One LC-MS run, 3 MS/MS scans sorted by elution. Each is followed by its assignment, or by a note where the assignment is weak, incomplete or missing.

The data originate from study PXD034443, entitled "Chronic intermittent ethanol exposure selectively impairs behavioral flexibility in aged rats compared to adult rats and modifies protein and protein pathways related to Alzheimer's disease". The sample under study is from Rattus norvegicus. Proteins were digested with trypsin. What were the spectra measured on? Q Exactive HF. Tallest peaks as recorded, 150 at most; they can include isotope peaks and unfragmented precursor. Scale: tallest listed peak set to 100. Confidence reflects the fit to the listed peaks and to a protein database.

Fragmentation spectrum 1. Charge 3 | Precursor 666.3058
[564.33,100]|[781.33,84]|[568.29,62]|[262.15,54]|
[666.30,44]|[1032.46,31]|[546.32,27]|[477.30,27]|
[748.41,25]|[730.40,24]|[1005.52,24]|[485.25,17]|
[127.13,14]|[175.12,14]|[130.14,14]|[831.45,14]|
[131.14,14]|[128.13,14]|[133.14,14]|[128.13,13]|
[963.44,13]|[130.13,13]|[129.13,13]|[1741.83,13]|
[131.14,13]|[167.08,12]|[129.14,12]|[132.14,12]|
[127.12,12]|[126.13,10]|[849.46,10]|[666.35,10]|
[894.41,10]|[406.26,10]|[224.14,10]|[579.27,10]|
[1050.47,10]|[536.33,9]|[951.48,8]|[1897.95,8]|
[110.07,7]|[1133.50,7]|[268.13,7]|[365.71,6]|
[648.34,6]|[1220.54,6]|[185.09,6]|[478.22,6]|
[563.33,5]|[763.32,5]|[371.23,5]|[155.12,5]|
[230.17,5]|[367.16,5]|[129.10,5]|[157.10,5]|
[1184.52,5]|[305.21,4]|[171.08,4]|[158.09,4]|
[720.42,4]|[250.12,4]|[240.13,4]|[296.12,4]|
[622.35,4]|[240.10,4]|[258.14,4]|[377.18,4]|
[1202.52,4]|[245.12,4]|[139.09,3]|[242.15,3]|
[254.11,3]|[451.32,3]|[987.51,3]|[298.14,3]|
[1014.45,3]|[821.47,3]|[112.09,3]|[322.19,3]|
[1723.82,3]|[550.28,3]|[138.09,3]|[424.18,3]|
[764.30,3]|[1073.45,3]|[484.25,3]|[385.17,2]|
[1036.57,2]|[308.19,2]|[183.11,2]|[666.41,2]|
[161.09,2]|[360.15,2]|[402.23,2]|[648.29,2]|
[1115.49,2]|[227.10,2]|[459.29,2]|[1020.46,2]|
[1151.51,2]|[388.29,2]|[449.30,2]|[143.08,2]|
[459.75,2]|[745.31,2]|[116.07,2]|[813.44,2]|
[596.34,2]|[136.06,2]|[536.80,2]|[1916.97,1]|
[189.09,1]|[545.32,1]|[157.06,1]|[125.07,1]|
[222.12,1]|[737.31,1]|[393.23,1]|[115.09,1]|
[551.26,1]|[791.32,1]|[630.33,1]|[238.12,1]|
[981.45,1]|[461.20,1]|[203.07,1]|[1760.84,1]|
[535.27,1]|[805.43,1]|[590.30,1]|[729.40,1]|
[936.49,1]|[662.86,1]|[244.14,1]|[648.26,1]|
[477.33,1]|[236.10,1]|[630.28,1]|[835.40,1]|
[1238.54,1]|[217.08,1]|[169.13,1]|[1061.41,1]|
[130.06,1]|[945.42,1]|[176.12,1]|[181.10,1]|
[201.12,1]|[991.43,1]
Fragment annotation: 175.12 y1; 262.15 y2; 377.18 y3; 478.22 y4; 579.27 y5; 781.33 y7; 894.41 y8; 1061.41 y9; 406.26 b1; 477.30 b2; 564.33 b3; 748.41 b5; 849.46 b6; 936.49 b7; 158.09 y1-NH3; 244.14 y2-H2O; 245.12 y2-NH3; 360.15 y3-NH3; 461.20 y4-NH3; 648.29 y6-H2O; 763.32 y7-H2O; 764.30 y7-NH3; 963.44 y9-H3PO4; 1050.47 y10-H3PO4; 1151.51 y11-H3PO4; 1238.54 y12-H3PO4; 459.29 b2-H2O; 546.32 b3-H2O; 730.40 b5-H2O; 831.45 b6-H2O; 1005.52 b8-H3PO4; 449.30 a2; 536.33 a3; 720.42 a5; 821.47 a6; 666.30 precursor³⁺; 157.10 internal-SP-CO; 161.09 internal-ST-CO; 167.08 internal-SP-H2O; 171.08 internal-ST-H2O; 185.09 internal-SP; 189.09 internal-ST; 203.07 internal-DS; 217.08 internal-TD; 112.09 immonium R-NH3; 305.21 intact tag; 126.13 tag reporter; 127.12 tag reporter; 127.13 tag reporter; 128.13 tag reporter; 128.13 tag reporter; 129.13 tag reporter; 129.14 tag reporter; 130.13 tag reporter; 130.14 tag reporter; 131.14 tag reporter; 131.14 tag reporter; 132.14 tag reporter; 133.14 tag reporter; 176.12 y1 iso1
Top candidate: [+304.2071]-TASPSTSS[+79.9663]IDSTTDSR (65%) or [+304.2071]-TASPSTS[+79.9663]SIDSTTDSR (35%)
Positional isomers that this scan does not fully resolve.

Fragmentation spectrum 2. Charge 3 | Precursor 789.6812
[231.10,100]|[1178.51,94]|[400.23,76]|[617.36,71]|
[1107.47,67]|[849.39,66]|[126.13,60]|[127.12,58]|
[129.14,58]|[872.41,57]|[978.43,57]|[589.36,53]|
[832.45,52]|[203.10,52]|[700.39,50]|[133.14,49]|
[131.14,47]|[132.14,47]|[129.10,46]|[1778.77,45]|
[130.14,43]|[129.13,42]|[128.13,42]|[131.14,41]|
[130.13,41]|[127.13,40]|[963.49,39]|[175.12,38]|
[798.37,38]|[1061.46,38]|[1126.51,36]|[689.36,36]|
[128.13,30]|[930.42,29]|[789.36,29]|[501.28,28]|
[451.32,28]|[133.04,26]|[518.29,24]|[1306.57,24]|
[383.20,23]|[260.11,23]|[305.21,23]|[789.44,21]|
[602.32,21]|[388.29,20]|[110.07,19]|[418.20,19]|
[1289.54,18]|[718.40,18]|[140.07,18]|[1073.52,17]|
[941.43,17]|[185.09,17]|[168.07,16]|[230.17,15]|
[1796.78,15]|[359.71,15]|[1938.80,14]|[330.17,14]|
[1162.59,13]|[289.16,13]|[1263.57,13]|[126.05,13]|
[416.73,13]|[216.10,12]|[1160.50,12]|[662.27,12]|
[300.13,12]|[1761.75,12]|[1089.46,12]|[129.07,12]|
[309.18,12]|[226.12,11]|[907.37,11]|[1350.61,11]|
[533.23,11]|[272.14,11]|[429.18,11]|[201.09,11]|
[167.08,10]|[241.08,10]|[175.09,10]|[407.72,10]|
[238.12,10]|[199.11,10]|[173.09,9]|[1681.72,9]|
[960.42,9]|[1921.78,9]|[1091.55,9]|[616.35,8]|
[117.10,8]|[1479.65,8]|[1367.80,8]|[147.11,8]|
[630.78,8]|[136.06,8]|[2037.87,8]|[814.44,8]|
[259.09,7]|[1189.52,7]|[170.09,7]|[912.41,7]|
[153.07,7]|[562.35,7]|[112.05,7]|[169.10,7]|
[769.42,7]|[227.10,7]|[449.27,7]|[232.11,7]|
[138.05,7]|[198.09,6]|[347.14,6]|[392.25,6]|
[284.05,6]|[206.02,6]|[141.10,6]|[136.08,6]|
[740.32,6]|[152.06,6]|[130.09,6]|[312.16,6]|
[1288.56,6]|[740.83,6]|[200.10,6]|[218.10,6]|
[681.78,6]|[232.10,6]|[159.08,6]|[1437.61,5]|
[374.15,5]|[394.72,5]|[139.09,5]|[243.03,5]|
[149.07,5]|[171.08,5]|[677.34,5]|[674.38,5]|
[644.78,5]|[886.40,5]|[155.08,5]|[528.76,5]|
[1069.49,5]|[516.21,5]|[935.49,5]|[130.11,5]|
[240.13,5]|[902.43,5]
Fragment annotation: 175.12 y1; 400.23 y3; 501.28 y4; 602.32 y5; 689.36 y6; 849.39 y7; 978.43 y8; 1107.47 y9; 1178.51 y10; 1306.57 y11; 1437.61 y12; 392.25 b1; 449.27 b2; 930.42 b6; 1061.46 b7; 1189.52 b8; 383.20 y3-NH3; 960.42 y8-H2O; 1089.46 y9-H2O; 1160.50 y10-H2O; 1288.56 y11-H2O; 1289.54 y11-NH3; 644.78 y11-H2O²⁺; 518.29 b3-H3PO4; 617.36 b4-H3PO4; 718.40 b5-H3PO4; 798.37 b5-H2O; 832.45 b6-H3PO4; 912.41 b6-H2O; 963.49 b7-H3PO4; 1091.55 b8-H3PO4; 1162.59 b9-H3PO4; 902.43 a6; 173.09 internal-AE-CO; 185.09 internal-TT-H2O; 198.09 internal-TN-H2O; 199.11 internal-TP; 200.10 internal-QA; 201.09 internal-AE; 203.10 internal-TT; 216.10 internal-TN; 226.12 internal-PQ; 231.10 internal-EE-CO; 232.11 internal-MQ-CO; 241.08 internal-EE-H2O; 259.09 internal-EE; 260.11 internal-MQ; 347.14 internal-TNM; 374.15 internal-NMQ; 133.04 immonium C(cam); 305.21 intact tag; 126.13 tag reporter; 127.12 tag reporter; 127.13 tag reporter; 128.13 tag reporter; 128.13 tag reporter; 129.13 tag reporter; 129.14 tag reporter; 130.13 tag reporter; 130.14 tag reporter; 131.14 tag reporter; 131.14 tag reporter; 132.14 tag reporter; 133.14 tag reporter; 232.10 internal-EE-CO iso1
Top candidate: [+304.2071]-SGS[+79.9663]VTNMQAEEC[+57.0215]STTPQR (99%)
Mass error: +0.6 ppm | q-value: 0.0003 | Residues the ladder does not order: S3-N6, P16-Q17

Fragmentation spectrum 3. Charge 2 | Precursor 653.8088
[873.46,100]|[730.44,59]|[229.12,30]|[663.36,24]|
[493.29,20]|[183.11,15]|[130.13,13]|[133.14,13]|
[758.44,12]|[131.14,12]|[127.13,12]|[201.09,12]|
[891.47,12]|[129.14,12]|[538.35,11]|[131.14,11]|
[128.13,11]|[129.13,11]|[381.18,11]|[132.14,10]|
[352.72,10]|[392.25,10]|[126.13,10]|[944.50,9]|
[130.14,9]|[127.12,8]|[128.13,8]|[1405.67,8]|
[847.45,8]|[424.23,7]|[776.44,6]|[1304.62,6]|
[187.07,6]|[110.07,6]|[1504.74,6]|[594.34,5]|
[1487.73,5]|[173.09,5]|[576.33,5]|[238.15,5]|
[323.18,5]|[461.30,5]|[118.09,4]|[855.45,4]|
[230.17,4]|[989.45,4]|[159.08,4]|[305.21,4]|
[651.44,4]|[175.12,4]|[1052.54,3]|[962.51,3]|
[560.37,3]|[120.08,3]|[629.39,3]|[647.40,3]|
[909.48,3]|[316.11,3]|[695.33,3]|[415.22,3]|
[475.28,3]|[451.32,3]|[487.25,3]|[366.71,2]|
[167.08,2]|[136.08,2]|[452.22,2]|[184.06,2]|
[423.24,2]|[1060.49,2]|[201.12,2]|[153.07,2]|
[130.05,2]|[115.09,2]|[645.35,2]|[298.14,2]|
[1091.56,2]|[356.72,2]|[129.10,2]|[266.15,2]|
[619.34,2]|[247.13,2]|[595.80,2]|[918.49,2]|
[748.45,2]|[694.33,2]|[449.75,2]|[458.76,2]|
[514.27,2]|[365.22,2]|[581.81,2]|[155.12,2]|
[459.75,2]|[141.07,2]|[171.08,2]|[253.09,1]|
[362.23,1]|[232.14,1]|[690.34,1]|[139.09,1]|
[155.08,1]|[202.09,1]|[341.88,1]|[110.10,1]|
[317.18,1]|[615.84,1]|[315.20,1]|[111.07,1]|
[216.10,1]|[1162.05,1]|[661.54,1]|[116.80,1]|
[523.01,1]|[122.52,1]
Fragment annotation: 118.09 y1; 247.13 y2; 392.25 b1; 493.29 b2; 594.34 b3; 989.45 b6; 1060.49 b7; 229.12 y2-H2O; 475.28 b2-H2O; 576.33 b3-H2O; 663.36 b4-H3PO4; 776.44 b5-H3PO4; 891.47 b6-H3PO4; 962.51 b7-H3PO4; 1091.56 b8-H3PO4; 316.11 internal-DAE; 305.21 intact tag; 126.13 tag reporter; 127.12 tag reporter; 127.13 tag reporter; 128.13 tag reporter; 128.13 tag reporter; 129.13 tag reporter; 129.14 tag reporter; 130.13 tag reporter; 130.14 tag reporter; 131.14 tag reporter; 131.14 tag reporter; 132.14 tag reporter; 133.14 tag reporter
Top candidate: [+304.2071]-STTS[+79.9663]LDAEV (98%)
Mass error: +0.4 ppm | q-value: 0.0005 | Residues the ladder does not order: S4-D6